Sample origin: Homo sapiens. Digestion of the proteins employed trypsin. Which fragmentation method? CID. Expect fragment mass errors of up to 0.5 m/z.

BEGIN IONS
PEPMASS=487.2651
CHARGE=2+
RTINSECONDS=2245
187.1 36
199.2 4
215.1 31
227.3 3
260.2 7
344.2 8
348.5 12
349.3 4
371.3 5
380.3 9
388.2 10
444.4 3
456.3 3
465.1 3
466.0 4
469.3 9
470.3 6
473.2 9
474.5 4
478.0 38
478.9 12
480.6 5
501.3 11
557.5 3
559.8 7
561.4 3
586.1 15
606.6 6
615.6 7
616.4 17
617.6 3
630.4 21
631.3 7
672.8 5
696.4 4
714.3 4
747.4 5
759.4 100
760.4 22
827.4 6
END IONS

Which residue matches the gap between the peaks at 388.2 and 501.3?
The residue mass of leucine or isoleucine (L/I) is 113.1, which matches the gap of 113.1.

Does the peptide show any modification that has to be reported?
None.

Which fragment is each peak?
260.2 y2, 388.2 y3, 501.3 y4, 630.4 y5, 759.4 y6, 380.3 y6^2, 215.1 b2, 344.2 b3, 473.2 b4, 586.1 b5, 714.3 b6, 827.4 b7, 696.4 b6-18, 187.1 a2, 478.0 p-18^2, 631.3 y5 isotope, 760.4 y6 isotope

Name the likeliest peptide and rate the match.
DVEELQLK
Estimated probability: 0.99

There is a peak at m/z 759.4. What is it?
Ion: y6. m/z: 759.4. Corresponds to the last 6 residues (EELQLK), charge 1+.

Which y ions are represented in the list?
y2, y3, y4, y5 and y6.

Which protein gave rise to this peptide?
CAP-Gly domain-containing linker protein 1 (CLIP1, P30622), residues 957 to 964.